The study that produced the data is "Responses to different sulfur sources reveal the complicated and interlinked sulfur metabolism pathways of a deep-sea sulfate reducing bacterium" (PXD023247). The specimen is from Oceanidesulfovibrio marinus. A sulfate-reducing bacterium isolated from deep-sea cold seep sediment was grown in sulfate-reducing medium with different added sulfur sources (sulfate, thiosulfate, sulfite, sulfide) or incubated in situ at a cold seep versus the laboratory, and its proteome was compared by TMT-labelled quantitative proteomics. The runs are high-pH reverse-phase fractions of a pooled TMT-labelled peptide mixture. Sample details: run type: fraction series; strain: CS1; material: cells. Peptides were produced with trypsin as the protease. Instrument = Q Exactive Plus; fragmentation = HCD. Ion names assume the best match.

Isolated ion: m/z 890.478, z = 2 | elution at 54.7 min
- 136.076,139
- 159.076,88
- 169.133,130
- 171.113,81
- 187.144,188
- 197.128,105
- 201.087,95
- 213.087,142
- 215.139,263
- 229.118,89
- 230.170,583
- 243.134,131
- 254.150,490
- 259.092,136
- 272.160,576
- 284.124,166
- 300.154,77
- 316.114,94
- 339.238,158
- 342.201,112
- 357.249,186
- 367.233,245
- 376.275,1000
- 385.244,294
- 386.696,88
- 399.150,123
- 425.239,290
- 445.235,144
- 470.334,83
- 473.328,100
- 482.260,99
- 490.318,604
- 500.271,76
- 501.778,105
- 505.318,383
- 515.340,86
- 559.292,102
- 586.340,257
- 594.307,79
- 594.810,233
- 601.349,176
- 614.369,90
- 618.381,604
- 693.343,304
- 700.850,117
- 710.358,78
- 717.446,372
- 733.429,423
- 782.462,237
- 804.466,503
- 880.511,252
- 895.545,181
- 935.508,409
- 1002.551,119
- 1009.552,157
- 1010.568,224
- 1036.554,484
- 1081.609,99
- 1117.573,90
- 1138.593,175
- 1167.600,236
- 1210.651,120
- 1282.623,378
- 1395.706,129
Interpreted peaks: 171.11 b2, 230.17 whole tag, 254.15 b3-H2O, 272.16 b3, 300.15 int(ADL), 342.20 int(LLD), 357.25 a4, 367.23 b4-H2O, 376.28 y1, 385.24 b4, 505.32 y2, 733.43 y4, 804.47 y5, 935.51 y6, 1036.55 y7, 1167.60 y8, 1282.62 y9, 1395.71 y10
Putative IDs: {"IGTLLDMTMADLEK[TMT6plex]": "99%"}
Elemental formula: C74[13C]4H135N16[15N]O25S2; Share of listed intensity explained: 46%; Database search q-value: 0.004; Protein match: DNA-directed RNA polymerase subunit beta' (rpoC, A0A6P1ZI03); Position in protein: 129-142; Species: Oceanidesulfovibrio marinus; Order not shown by the fragments: I1-G2, D11-L12